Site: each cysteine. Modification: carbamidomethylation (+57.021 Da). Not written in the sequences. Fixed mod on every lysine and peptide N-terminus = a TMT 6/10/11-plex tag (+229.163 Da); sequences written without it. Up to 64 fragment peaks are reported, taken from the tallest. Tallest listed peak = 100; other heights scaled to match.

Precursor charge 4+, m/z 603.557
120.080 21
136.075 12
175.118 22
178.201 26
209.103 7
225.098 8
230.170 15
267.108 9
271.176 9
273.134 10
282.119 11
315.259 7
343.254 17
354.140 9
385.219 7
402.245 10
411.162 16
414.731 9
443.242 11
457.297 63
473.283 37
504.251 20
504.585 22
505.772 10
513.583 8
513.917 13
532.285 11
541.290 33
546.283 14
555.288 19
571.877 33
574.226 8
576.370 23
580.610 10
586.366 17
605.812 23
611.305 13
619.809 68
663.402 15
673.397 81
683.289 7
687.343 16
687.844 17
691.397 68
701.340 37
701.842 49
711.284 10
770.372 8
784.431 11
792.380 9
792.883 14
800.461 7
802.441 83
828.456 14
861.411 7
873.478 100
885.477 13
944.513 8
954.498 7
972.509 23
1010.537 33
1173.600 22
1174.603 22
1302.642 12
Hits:
* LNFSHGSHEYHAESIANIR [confident, 99%]
Formula: C103[13C]4H160N31[15N]O32
Calculated mass: 2410.1981 Da
Share of listed intensity explained: 80%
Species: Mus musculus
Residues the ladder does not order: F3-S4, N17-I18
Assignments: {"120.08": "imm. F", "136.08": "imm. Y", "175.12": "y1", "209.10": "internal HA", "225.10": "internal SH", "230.17": "tag ion", "267.11": "internal HE", "271.18": "y2-NH3", "282.12": "internal SHG", "315.26": "a1", "343.25": "b1", "354.14": "internal SHE", "385.22": "y3-NH3", "402.25": "y3", "411.16": "internal GSHE", "414.73": "b5²⁺", "443.24": "b6²⁺", "457.30": "b2", "473.28": "y4", "505.77": "y9²⁺", "513.58": "b11³⁺", "513.92": "b11³⁺+i", "546.28": "b8-H2O²⁺", "555.29": "b8²⁺", "576.37": "a3", "586.37": "y5", "619.81": "b9²⁺", "663.40": "a4", "673.40": "y6", "691.40": "b4", "701.34": "b10²⁺", "701.84": "b10²⁺+i", "784.43": "y7-H2O", "792.38": "y14²⁺", "792.88": "y14²⁺+i", "800.46": "a5", "802.44": "y7", "828.46": "b5", "873.48": "y8", "885.48": "b6", "944.51": "a7", "954.50": "b7-H2O", "972.51": "b7", "1010.54": "y9", "1173.60": "y10", "1174.60": "y10+i", "1302.64": "y11"}

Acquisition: Sample from Mus musculus. Sample conditions: run type: fraction series; material: liver; genotype: Hlcs floxed; time: 24 h fasted; tmt mix: eGFP-injected control and iCre-injected Hlcs liver knockout; fraction: 4. The proteins underwent trypsin digestion. The instrument was Orbitrap Fusion Lumos, and the fragmentation method was HCD.